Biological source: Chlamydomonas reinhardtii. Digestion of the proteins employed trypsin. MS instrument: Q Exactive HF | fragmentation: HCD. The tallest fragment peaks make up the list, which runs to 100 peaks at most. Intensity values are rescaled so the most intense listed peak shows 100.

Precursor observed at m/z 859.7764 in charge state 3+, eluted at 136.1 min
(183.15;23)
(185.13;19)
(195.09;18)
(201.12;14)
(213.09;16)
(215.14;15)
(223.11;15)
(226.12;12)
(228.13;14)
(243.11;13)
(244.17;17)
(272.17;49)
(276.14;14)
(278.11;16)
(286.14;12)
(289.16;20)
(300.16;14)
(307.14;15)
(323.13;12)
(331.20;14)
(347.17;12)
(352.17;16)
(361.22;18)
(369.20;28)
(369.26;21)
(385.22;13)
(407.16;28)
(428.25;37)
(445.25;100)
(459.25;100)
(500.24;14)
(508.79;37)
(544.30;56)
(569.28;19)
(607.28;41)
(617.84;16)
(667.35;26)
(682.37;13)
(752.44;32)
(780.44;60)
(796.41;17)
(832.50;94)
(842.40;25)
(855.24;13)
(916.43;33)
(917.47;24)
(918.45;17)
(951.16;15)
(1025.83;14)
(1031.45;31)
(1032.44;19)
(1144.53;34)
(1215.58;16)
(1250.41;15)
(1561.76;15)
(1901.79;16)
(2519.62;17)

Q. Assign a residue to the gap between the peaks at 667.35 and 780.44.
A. It works out to 113.09, which fits leucine or isoleucine (L/I) (residue mass 113.08).

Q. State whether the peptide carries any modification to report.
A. Modifications to report: none.

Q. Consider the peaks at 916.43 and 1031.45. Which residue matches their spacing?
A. The step is 115.02; aspartate (D) has residue mass 115.03 and matches it.

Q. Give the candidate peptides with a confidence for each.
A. LDRPGQLHVAFQALDAFEAEHGR
How sure: firm

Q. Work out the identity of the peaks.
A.
a2	201.12
y5-18^2	276.14
internal ALD	300.16
internal AFQ	347.17
y3-17	352.17
y3	369.20
b3	385.22
b8^2	459.25
b9^2	508.79
b10^2	544.30
y5	569.28
b11^2	617.84
b6	667.35
a7	752.44
b7	780.44
y8	916.43
y9	1031.45
y10	1144.53
y11	1215.58
y14	1561.76